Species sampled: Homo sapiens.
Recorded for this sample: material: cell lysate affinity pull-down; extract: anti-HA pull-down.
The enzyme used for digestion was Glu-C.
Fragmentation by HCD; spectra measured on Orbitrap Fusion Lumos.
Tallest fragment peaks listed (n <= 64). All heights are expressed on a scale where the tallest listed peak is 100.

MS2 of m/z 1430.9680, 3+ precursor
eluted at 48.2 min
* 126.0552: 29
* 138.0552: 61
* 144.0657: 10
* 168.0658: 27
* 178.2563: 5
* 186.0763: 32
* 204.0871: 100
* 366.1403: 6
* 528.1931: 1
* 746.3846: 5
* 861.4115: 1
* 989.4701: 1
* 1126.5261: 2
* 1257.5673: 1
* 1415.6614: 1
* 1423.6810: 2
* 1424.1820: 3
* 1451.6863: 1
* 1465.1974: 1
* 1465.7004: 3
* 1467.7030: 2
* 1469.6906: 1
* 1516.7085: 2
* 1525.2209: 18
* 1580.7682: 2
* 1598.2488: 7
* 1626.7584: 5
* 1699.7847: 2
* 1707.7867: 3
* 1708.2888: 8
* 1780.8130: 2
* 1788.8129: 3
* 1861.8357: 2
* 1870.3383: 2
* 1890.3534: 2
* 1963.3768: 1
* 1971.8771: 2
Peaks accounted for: oxonium HexNAc at 204.0871, oxonium HexNAc fragment at 138.0552, oxonium HexNAc-H2O at 186.0763, oxonium HexNAc-2H2O at 168.0658, oxonium HexNAc fragment at 144.0657, Y1++ at 1598.2488, oxonium HexHexNAc at 366.1403, y6 at 746.3846, y24-NH3++ M+1 at 1424.1820, y12 at 1467.7030, Y2++ at 1699.7847, Y4++ at 1861.8357, Y3++ at 1780.8130, y13 at 1580.7682, y24-NH3++ at 1423.6810, y9 at 1126.5261, y8 at 989.4701, oxonium Hex2HexNAc at 528.1931, y7 at 861.4115, y10 at 1257.5673
Peptide call: EQFN(HexNAc4Hex3)STFRSVSELPIMHQDWLNGKE
Match probability: 90%
PTMs: an N-glycan of composition HexNAc4Hex3 on N4
Chemical formula: C182H280N40O77S
Monoisotopic mass: 4289.8945 Da
Precursor mass error: -2.9 ppm
Intensity explained: 75%
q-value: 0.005
Precursor neutral mass: 4289.882 Da